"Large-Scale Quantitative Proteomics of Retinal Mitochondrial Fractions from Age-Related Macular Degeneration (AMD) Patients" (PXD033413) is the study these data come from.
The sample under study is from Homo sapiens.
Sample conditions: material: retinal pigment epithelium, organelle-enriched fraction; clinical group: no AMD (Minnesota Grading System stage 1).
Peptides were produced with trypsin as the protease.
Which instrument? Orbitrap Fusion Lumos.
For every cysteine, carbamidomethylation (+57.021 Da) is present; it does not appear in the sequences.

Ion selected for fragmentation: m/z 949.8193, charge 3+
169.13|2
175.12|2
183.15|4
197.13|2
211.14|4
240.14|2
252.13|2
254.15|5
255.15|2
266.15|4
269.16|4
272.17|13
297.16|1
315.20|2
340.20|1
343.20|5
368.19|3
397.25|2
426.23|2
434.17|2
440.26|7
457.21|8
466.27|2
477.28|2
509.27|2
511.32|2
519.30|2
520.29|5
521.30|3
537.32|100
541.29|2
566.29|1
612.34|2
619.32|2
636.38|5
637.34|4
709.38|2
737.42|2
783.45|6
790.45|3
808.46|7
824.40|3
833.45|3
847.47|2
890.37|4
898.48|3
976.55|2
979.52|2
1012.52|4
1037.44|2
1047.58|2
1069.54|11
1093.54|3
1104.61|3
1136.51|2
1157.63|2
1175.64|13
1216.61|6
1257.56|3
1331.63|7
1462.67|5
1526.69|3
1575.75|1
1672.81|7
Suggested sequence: LSAAPVPTAPAAGAPLMDFGNDFVPPAPR 0.99
Molecular formula: C130H199N33O37S
Monoisotopic mass: 2846.4425 Da
Precursor mass error: -2.3 ppm
Intensity explained: 80%
Source protein: Reticulon-4 (RTN4, Q9NQC3)
Position in protein: 63-91
Taxon: Homo sapiens
Measured neutral mass: 2846.436 Da
Specificity: one end was not made by the enzyme
Residues whose order the peaks leave open: L1-A4, P5-T8, P10-A11, F23-V24, P25-A27
Annotated peaks:
169.13|2 [internal PV-CO]
175.12|2 [y1]
183.15|4 [internal PL-CO]
197.13|2 [internal PV]
211.14|4 [internal PL]
240.14|2 [internal AAP]
252.13|2 [?]
254.15|5 [b3-H2O]
255.15|2 [y2-NH3]
266.15|4 [internal PPA]
269.16|4 [y5++]
272.17|13 [y2]
297.16|1 [internal PAAG]
315.20|2 [a4]
340.20|1 [?]
343.20|5 [b4]
368.19|3 [internal PAAGA]
397.25|2 [?]
426.23|2 [?]
434.17|2 [internal DFGN]
440.26|7 [?]
457.21|8 [internal PLMD]
466.27|2 [internal PVPTA]
477.28|2 [?]
509.27|2 [internal PTAPAA]
511.32|2 [?]
519.30|2 [?]
520.29|5 [y5-NH3]
521.30|3 [b6-H2O]
537.32|100 [y5]
541.29|2 [?]
566.29|1 [?]
612.34|2 [?]
619.32|2 [?]
636.38|5 [?]
637.34|4 [?]
709.38|2 [?]
737.42|2 [b8]
783.45|6 [y7]
790.45|3 [b9-H2O]
808.46|7 [b9]
824.40|3 [?]
833.45|3 [?]
847.47|2 [?]
890.37|4 [?]
898.48|3 [y8]
976.55|2 [b11]
979.52|2 [?]
1012.52|4 [y9]
1037.44|2 [?]
1047.58|2 [b12]
1069.54|11 [y10]
1093.54|3 [?]
1104.61|3 [b13]
1136.51|2 [?]
1157.63|2 [b14-H2O]
1175.64|13 [b14]
1216.61|6 [y11]
1257.56|3 [?]
1331.63|7 [y12]
1462.67|5 [y13]
1526.69|3 [?]
1575.75|1 [y14]
1672.81|7 [y15]